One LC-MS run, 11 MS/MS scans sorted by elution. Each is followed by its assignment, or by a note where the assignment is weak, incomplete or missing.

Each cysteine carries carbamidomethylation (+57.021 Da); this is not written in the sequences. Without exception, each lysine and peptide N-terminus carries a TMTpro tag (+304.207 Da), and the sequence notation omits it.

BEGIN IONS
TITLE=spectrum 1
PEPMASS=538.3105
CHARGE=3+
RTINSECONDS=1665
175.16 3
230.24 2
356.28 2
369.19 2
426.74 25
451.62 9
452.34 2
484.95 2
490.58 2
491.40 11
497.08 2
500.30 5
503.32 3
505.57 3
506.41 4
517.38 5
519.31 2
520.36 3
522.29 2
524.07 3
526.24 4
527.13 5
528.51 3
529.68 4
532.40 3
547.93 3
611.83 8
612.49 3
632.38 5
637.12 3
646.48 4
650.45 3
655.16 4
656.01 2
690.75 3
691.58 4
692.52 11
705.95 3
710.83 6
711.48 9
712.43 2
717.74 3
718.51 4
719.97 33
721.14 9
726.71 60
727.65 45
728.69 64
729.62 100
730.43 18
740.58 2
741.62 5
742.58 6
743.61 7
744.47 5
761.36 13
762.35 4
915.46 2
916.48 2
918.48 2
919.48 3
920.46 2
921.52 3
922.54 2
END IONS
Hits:
  KDELQSER (95%)
Cleavages seen: 5 of 7; Protein: Structural maintenance of chromosomes protein 3 (SMC3, Q9UQE7); Location: 462-469; Species: Homo sapiens
What each peak is: 175.16 (y1) | 426.74 (b2++) | 491.40 (b3++) | 519.31 (y4) | 547.93 (b4++) | 611.83 (b5++) | 632.38 (y5) | 719.97 (b7++) | 761.36 (y6) | 762.35 (y6 M+1)

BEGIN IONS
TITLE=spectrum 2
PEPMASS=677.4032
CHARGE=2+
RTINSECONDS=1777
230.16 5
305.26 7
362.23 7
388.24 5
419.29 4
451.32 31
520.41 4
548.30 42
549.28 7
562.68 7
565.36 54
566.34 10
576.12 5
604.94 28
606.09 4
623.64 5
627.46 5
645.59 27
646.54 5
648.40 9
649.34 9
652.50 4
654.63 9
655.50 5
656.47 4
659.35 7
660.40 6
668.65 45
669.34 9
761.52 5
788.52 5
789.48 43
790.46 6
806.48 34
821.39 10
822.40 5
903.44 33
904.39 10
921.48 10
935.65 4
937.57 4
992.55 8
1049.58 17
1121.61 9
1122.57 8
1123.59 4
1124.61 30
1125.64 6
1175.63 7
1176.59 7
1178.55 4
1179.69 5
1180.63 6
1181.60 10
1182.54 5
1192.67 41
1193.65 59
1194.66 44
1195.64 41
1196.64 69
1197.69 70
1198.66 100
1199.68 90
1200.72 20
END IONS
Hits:
  GGEQINK (55%)
  other (45%)
What each peak is: 362.23 (b1) | 419.29 (b2) | 451.32 (y1) | 520.41 (a3) | 548.30 (b3) | 549.28 (b3 M+1) | 565.36 (y2) | 566.34 (y2 M+1) | 648.40 (a4) | 659.35 (b4-NH3) | 668.65 (precursor-H2O++) | 669.34 (precursor-NH3++) | 761.52 (a5) | 788.52 (y4-H2O) | 789.48 (b5) | 790.46 (b5 M+1) | 806.48 (y4) | 903.44 (b6) | 904.39 (b6 M+1) | 935.65 (y5) | 992.55 (y6)

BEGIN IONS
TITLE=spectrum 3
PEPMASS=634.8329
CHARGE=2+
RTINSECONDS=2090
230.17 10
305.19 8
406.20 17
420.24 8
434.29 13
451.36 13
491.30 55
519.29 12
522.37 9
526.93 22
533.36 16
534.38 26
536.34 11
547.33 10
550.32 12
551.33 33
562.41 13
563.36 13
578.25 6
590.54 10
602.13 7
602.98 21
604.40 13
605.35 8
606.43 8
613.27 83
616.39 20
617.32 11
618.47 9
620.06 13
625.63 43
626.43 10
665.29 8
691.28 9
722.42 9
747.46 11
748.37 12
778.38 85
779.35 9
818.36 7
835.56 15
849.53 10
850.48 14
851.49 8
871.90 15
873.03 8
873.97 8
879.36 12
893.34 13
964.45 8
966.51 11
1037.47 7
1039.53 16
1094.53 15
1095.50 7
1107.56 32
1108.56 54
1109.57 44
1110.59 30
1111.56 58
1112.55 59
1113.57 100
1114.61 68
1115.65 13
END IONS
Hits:
  ADLSGMSGAR (98%)
Cleavages seen: 8 of 9; Protein: Leukocyte elastase inhibitor (SERPINB1, P30740); Location: 302-311; Species: Homo sapiens
What each peak is: 491.30 (b2) | 578.25 (y6) | 604.40 (b3) | 625.63 (precursor-H2O++) | 665.29 (y7) | 691.28 (b4) | 748.37 (b5) | 778.38 (y8) | 779.35 (y8 M+1) | 879.36 (b6) | 893.34 (y9) | 966.51 (b7) | 1094.53 (b9) | 1095.50 (b9 M+1)

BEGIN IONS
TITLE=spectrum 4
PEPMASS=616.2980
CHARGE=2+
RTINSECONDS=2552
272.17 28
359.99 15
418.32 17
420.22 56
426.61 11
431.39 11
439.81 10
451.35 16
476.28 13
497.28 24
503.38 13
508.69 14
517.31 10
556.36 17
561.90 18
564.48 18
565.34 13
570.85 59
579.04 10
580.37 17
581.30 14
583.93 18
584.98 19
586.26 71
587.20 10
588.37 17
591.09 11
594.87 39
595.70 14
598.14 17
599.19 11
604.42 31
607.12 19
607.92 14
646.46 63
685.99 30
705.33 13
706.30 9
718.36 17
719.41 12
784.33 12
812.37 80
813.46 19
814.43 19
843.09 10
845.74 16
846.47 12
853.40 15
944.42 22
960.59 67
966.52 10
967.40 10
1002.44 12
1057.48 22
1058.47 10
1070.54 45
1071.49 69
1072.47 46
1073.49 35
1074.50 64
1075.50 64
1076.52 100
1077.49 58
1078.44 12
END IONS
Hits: none found

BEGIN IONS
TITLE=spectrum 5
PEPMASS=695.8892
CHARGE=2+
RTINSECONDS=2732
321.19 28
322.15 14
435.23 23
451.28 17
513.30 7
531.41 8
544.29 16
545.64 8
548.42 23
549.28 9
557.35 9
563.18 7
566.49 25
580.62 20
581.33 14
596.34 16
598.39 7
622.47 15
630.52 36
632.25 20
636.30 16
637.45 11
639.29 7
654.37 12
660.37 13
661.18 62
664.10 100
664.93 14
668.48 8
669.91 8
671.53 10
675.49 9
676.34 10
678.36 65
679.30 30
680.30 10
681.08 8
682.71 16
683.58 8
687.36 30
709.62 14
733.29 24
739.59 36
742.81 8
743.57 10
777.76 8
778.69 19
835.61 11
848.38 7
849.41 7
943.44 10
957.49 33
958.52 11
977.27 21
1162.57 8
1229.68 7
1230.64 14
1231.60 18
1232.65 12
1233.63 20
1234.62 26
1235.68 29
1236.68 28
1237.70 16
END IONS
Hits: unknown

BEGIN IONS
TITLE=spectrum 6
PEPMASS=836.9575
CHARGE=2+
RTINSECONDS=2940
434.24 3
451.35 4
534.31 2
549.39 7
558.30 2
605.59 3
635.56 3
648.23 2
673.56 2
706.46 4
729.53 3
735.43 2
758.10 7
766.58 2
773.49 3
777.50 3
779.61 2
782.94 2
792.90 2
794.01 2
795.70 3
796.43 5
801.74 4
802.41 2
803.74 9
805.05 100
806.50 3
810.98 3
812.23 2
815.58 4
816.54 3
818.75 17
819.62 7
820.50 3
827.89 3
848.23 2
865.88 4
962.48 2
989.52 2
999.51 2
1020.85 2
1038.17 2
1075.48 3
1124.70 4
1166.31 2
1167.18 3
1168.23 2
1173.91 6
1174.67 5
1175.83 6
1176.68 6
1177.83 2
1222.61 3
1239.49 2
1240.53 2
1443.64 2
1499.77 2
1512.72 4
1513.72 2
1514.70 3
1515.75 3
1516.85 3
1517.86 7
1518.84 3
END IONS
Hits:
  EDGELNLM[+15.9949]K (90%)
Cleavages seen: 7 of 8; Protein: FACT complex subunit SPT16 (SUPT16H, Q9Y5B9); Location: 176-184; Species: Homo sapiens
What each peak is: 434.24 (b1) | 451.35 (y1) | 534.31 (y6++) | 549.39 (b2) | 735.43 (b4) | 962.48 (b6) | 1075.48 (b7) | 1124.70 (y7)

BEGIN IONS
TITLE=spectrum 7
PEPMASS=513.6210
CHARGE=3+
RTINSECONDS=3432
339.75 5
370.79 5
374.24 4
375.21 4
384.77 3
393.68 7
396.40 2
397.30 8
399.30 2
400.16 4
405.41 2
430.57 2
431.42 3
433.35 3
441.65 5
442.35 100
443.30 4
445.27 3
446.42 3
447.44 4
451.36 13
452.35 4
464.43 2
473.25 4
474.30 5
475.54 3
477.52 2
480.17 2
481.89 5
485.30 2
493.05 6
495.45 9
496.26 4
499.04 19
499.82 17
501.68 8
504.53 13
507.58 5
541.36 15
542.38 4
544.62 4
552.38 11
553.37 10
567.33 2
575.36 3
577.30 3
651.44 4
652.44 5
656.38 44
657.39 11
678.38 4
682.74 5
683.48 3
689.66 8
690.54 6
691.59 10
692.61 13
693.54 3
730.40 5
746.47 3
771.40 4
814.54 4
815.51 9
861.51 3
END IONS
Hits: unknown

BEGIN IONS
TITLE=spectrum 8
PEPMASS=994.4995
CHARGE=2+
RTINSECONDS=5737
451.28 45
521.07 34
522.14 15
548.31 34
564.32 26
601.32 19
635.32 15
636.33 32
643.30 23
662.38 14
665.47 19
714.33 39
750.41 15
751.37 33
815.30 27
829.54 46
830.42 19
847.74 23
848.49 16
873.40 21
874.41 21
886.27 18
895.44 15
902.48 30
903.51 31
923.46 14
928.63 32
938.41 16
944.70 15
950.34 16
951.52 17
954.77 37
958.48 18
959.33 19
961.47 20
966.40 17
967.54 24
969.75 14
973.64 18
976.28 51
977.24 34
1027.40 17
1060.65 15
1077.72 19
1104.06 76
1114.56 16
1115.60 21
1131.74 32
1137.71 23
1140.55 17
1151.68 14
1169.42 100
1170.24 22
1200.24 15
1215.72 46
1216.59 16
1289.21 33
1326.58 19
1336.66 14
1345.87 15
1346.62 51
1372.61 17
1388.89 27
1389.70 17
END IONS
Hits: unidentified

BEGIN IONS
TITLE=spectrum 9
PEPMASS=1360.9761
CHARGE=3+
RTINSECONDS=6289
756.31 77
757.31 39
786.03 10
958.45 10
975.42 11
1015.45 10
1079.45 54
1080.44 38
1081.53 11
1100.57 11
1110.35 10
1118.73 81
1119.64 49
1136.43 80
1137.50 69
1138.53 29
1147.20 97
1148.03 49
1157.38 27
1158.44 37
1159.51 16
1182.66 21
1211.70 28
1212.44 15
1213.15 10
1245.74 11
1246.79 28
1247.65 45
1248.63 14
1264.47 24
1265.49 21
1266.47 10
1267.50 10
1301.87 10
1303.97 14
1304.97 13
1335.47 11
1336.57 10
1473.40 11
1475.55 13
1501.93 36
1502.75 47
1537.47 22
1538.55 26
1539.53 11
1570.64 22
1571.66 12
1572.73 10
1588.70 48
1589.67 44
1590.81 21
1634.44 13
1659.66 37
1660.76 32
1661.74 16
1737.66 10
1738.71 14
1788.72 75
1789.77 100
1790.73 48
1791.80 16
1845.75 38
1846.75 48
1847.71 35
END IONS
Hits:
  VWDFYTEETLAEGPPYDWELAQGPPEPPEEER (90%)
Cleavages seen: 11 of 31; Protein: Myotubularin-related protein 5 (SBF1, O95248); Location: 1592-1623; Species: Homo sapiens
What each peak is: 756.31 (y6) | 757.31 (y6 M+1) | 1015.45 (b5) | 1079.45 (y9) | 1080.44 (y9 M+1) | 1118.73 (y19++) | 1136.43 (y10) | 1137.50 (y10 M+1) | 1147.20 (y20++) | 1211.70 (y21++) | 1264.47 (y11) | 1265.49 (y11 M+1) | 1303.97 (y23++) | 1335.47 (y12) | 1336.57 (y12 M+1) | 1473.40 (b22++) | 1475.55 (b9) | 1501.93 (b23++) | 1570.64 (b10-H2O) | 1571.66 (b10-H2O M+1) | 1588.70 (b10) | 1589.67 (b10 M+1) | 1659.66 (b11) | 1660.76 (b11 M+1) | 1788.72 (b12) | 1789.77 (b12 M+1) | 1845.75 (b13) | 1846.75 (b13 M+1)

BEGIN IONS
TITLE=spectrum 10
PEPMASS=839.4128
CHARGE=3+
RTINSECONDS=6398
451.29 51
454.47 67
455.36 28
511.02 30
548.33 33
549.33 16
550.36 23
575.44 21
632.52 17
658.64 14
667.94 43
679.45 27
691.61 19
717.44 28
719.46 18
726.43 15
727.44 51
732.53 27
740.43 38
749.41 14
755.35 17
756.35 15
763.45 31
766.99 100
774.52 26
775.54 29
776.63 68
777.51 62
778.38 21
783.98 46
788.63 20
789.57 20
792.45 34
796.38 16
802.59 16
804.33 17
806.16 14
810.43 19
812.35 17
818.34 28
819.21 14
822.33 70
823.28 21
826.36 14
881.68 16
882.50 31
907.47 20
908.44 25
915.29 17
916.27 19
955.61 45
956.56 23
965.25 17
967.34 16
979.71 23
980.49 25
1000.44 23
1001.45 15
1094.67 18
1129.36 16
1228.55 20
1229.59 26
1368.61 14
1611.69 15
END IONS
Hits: unassigned

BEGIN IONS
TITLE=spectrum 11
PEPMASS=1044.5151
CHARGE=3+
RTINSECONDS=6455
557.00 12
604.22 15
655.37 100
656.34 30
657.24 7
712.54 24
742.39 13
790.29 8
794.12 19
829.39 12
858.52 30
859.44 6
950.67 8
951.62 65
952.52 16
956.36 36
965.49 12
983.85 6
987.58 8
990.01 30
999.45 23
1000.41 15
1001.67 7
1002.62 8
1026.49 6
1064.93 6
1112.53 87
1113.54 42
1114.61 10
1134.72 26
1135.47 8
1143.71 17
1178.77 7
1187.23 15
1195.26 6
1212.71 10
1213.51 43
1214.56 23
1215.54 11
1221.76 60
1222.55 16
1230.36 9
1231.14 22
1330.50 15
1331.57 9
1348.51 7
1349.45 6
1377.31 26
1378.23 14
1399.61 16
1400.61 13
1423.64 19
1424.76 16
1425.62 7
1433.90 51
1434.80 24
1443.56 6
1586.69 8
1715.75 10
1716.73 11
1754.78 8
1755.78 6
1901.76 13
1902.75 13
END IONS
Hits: no peptide assigned

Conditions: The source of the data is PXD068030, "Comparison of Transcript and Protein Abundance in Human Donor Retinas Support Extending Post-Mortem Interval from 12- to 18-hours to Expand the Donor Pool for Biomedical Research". The sample was prepared from Homo sapiens. Conditions of this sample: material: retina (macular punch inferior to fovea); mixed in multiplex: post-mortem interval 12 h and 18 h, 7 donors; fraction: high pH fraction 21% acetonitrile. Proteins were cut into peptides with trypsin. Acquisition details: instrument Orbitrap Eclipse, fragmentation CID. Low-resolution MS/MS; allow 0.5 m/z on fragment masses.